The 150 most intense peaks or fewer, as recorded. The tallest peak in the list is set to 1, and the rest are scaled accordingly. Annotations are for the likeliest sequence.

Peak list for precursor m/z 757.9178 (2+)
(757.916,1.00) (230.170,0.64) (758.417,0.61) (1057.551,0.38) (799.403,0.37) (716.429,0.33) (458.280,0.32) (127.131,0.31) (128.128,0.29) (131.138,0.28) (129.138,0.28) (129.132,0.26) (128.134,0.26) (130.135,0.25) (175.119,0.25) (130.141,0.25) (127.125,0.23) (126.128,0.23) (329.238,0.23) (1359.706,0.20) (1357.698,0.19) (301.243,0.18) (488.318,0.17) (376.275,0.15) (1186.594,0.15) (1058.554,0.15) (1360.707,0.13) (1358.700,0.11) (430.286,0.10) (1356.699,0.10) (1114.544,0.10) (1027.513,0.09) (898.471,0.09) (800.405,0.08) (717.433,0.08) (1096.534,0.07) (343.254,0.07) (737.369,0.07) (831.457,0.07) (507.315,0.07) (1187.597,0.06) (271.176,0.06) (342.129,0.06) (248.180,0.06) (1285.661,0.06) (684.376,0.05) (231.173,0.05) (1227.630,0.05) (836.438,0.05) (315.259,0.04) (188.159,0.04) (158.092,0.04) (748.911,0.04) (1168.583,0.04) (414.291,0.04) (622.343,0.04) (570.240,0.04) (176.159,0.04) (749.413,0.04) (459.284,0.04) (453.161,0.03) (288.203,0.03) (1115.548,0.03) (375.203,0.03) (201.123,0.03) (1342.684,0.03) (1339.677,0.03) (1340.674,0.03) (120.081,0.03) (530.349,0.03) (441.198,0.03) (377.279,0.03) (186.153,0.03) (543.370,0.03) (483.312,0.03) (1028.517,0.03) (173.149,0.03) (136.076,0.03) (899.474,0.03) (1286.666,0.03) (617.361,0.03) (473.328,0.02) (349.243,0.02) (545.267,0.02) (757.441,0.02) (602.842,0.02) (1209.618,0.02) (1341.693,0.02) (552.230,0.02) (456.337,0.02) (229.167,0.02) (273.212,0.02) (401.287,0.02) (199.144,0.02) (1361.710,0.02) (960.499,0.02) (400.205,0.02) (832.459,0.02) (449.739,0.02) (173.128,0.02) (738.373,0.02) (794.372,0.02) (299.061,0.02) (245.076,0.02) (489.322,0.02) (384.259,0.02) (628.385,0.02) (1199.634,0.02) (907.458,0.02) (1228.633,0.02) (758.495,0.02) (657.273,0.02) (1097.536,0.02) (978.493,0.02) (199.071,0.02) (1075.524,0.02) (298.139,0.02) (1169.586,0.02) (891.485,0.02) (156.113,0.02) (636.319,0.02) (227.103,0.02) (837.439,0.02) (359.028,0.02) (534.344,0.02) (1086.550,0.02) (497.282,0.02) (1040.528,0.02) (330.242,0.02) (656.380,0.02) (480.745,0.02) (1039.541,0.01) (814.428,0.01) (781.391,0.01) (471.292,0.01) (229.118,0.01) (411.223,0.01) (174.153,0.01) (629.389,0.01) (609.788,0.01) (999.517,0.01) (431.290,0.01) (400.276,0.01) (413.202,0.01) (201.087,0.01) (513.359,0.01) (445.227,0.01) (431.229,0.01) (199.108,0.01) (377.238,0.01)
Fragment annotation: y1 +R (175.119) | y2 +L (288.203) | y3 +L (401.287) | y4 +S (488.318) | y5 +E (617.361) | y6 +V (716.429) | y7 +D (831.457) | y8 +E (960.499) | y9 +P (1057.551) | y10 +E (1186.594) | b1 +(+229.16)-V (329.238) | b2 +E (458.280) | b4 +PE (684.376) | b5 +D (799.403) | b6 +V (898.471) | b7 +E (1027.513) | b8 +S (1114.544) | b9 +L (1227.630) | y1-NH3 (158.092) | y2-NH3 (271.176) | y3-NH3 (384.259) | y4-NH3 (471.292) | y7-NH3 (814.428) | y9-H2O (1039.541) | y9-NH3 (1040.528) | y10-H2O (1168.583) | b5-H2O (781.391) | b8-H2O (1096.534) | b9-H2O (1209.618) | a1 (301.243) | a2 (430.286) | a4 (656.380) | a7 (999.517) | a8 (1086.550) | a9 (1199.634) | precursor-H2O++ (748.911) | precursor++ (757.916) | int. SL-CO (173.128) | int. EP-CO (199.108) | int. SL (201.123) | int. EP (227.103) | int. VE (229.118) | int. ED (245.076) | int. PED (342.129) | int. PEDV (441.198) | int. PEDVE (570.240) | int. PEDVES (657.273) | cleaved tag (230.170) | tag reporter (126.128) | tag reporter (127.125) | tag reporter (127.131) | tag reporter (128.128) | tag reporter (128.134) | tag reporter (129.132) | tag reporter (129.138) | tag reporter (130.135) | tag reporter (130.141) | tag reporter (131.138) | cleaved tag iso1 (231.173) | b1 iso1 (330.242) | a2 iso1 (431.290) | b2 iso1 (459.284) | y4 iso1 (489.322) | y6 iso1 (717.433) | precursor-H2O++ iso1 (749.413) | precursor++ iso1 (758.417) | b5 iso1 (800.405) | y7 iso1 (832.459) | b6 iso1 (899.474) | b7 iso1 (1028.517) | y9 iso1 (1058.554) | b8-H2O iso1 (1097.536) | b8 iso1 (1115.548) | y10-H2O iso1 (1169.586) | y10 iso1 (1187.597) | b9 iso1 (1228.633)
Best candidate: (+229.16)-VEPEDVESLLR 99%
Formula: C63[13C]4H112N15[15N]O23
Monoisotopic mass: 1513.8191 Da
Bond coverage: 10 of 10
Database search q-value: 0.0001
Protein match: Hydroxylysine kinase (Hykk, Q9VJ68)
Protein positions: 66-76
Taxon: Drosophila melanogaster

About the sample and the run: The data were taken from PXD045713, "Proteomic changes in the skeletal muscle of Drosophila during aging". The sample analysed here came from Drosophila melanogaster. Digestion of the proteins employed trypsin. Peptides were fragmented with HCD and the spectra were recorded on Orbitrap Fusion.